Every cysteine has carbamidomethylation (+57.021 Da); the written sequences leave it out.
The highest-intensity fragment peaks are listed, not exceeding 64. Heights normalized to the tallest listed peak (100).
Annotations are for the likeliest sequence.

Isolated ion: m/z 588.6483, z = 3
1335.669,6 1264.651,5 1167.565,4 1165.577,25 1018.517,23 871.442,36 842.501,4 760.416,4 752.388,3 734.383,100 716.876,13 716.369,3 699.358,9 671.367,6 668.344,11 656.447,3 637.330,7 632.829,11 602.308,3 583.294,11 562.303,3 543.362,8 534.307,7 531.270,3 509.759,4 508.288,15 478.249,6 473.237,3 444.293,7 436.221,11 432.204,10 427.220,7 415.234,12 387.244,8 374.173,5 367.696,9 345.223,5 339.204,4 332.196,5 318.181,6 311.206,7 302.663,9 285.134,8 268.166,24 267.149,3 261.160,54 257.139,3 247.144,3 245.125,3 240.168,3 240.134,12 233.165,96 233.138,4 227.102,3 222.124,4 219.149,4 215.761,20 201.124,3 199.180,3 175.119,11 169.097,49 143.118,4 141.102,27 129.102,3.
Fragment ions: 175.119 is y1, 508.288 is y4, 637.330 is y5, 734.383 is y6, 367.696 is y6++, 871.442 is y7, 436.221 is y7++, 1018.517 is y8, 509.759 is y8++, 1165.577 is y9, 583.294 is y9++, 1264.651 is y10, 632.829 is y10++, 1335.669 is y11, 668.344 is y11++, 716.876 is y12++, 478.249 is y12+++, 752.388 is y13++, 261.160 is b2, 332.196 is b3, 245.125 is y2-NH3, 716.369 is y6-H2O, 427.220 is y7-H2O++, 233.165 is a2, 141.102 is AP-CO internal, 169.097 is AP internal, 219.149 is VF-CO internal, 227.102 is PE internal, 240.134 is APA internal, 247.144 is VF internal, 257.139 is FH-CO internal, 268.166 is PAV internal, 285.134 is FH internal, 318.181 is AVF internal, 339.204 is APAV internal, 374.173 is PEF internal, 415.234 is PAVF internal, 432.204 is FFH internal, 473.237 is PEFV internal, 531.270 is VFFH internal, 562.303 is PAVFF internal, 699.358 is PAVFFH internal
Sequences that fit: {"FLAPAVFFHPEFVSR": "very high, 99%"}
Modifications: none | Elemental formula: C88H122N20O19 | Calculated mass: 1762.9195 Da | Mass error: +2.0 ppm | Backbone bonds with an ion: 11 of 14 | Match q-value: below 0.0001 | Protein's organism: Echinococcus multilocularis | Precursor neutral mass: 1762.923 Da | Stretches of unproven order: F1-L2, F12-S14
Another precursor seems to contribute: SGETEDSTIADIVVGLR/3 at m/z 587.97, with 345.223 is y3, 444.293 is y4, 543.362 is y5, 656.447 is y6

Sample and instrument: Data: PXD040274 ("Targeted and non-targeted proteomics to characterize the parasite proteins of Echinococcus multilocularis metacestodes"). The sample derives from Echinococcus multilocularis. The sample: material: metacestode vesicle tissue; method: nanoLC C18, Q Exactive, data-dependent label-free. Proteolysis was carried out with trypsin. Ion dissociation was performed by HCD.